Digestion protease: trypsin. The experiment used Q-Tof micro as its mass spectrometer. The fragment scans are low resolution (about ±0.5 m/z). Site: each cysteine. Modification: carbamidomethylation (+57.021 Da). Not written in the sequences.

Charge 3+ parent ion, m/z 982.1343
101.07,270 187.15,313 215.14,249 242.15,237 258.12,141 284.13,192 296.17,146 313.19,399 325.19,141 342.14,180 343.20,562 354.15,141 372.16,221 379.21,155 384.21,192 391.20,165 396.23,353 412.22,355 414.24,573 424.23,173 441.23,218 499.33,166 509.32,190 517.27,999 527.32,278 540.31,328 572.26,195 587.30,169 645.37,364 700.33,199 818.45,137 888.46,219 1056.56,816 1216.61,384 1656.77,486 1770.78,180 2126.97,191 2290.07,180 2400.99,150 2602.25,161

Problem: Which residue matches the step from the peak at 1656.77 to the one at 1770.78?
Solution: The distance between the peaks is 114.01, which fits the residue mass of asparagine (N), 114.04.

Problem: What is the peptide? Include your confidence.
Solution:
  TLQALQYVQENPDEVCPAGWKPGEKS, 0.99

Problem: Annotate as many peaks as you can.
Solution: 187.15: a2 | 215.14: b2 | 325.19: b3-H2O | 343.20: b3 | 396.23: b4-H2O | 414.24: b4 | 499.33: a5 or y5-H2O | 509.32: b5-H2O | 517.27: y5 | 527.32: b5 | 645.37: y6 | 818.45: b7 | 888.46: y8 | 1056.56: y10 | 1216.61: y11 | 1656.77: y15 | 1770.78: y16 | 2126.97: y19 | 2290.07: y20 | 2400.99: y21-NH3 | 2602.25: y23

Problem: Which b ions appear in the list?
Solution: b2, b3, b4, b5 and b7.